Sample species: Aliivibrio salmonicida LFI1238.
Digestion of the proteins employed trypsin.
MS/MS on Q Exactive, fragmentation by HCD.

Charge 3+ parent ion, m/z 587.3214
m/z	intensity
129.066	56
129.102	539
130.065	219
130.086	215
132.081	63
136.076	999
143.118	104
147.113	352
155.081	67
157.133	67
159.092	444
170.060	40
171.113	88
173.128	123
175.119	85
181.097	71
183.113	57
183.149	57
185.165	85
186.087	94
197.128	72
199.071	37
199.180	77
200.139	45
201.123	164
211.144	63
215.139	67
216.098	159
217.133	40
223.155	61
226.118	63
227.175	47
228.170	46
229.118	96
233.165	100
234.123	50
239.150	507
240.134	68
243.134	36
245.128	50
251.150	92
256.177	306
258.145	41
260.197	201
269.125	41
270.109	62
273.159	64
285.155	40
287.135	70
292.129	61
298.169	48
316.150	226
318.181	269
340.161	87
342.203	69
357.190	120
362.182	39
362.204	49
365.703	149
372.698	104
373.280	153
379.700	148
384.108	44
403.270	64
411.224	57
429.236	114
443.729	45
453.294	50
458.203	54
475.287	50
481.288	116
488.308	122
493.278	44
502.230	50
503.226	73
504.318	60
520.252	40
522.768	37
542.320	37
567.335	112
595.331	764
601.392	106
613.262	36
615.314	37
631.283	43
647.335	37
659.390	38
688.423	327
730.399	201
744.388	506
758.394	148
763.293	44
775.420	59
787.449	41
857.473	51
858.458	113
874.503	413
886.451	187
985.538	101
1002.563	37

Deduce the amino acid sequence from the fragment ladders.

Taking the precursor at m/z 587.3214 with its charge of 3+, we get a neutral mass of 1758.942 Da.

y ions in order from the C-terminus, measured from water plus a proton (19.018):
y1 147.113: +128.095 = K
y2 260.197: +113.084 = L/I
y3 373.280: +113.083 = L/I
y4 488.308: +115.028 = D
y5 601.392: +113.084 = L/I
y6 688.423: +87.031 = S
y7 874.503: +186.080 = W
y8 1002.563: +128.060 = Q
MH+ - last y ion: 757.39 = a gap of unknown composition

Stepping through the b ions from the N-terminus, beginning from a proton (1.007):
b2 256.177: +255.170 = a gap, perhaps R + V
b? 481.288: +225.111 = a gap, perhaps P + Q
b? 595.331: +114.043 = N
b? 758.394: +163.063 = Y
b? 886.451: +128.057 = Q

Sequence with mass gaps: [255.170 Da][225.111 Da]NYQWSLDLLK. I and L are not distinguished.

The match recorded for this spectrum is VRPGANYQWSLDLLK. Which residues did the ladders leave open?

255.170: VR, 255.170 by calculation
225.111: PGA, 225.111 by calculation
Whole peptide: calculated 1758.942 Da, measured 1758.942.

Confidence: 0.99
Matched peaks: {"internal GA": 129.07, "y1-H2O+": 129.10, "y1-NH3+": 130.09, "imm Y": 136.08, "y1+": 147.11, "internal PG": 155.08, "imm W": 159.09, "internal SL-CO": 173.13, "internal SL-H2O": 183.11, "internal AN": 186.09, "internal LL-CO": 199.18, "internal SL": 201.12, "internal PGA": 226.12, "internal LL": 227.18, "internal LD": 229.12, "b2-NH3+": 239.15, "b2+": 256.18, "y2+": 260.20, "internal YQ": 292.13, "b6++": 298.17, "internal SLD": 316.15, "internal PGAN": 340.16, "internal LDL": 342.20, "y3+": 373.28, "b7++": 379.70, "internal SLDL": 429.24, "b8++": 443.73, "a5+": 453.29, "b5+": 481.29, "y4+": 488.31, "internal WSLD": 502.23, "internal PGANY": 503.23, "a6+": 567.34, "b6+": 595.33, "y5+": 601.39, "internal PGANYQ": 631.28, "y6+": 688.42, "a7+": 730.40, "b7+": 758.39, "y7-NH3+": 857.47, "a8+": 858.46, "y7+": 874.50, "b8+": 886.45, "y8-NH3+": 985.54, "y8+": 1002.56}
Likely interfering peptide: LGFLPGDLSQK, 2+, precursor 587.83. Ions: b2+ 171.11, b3+ 318.18, y3+ 362.20, y4+ 475.29, y6+ 647.34, y7+ 744.39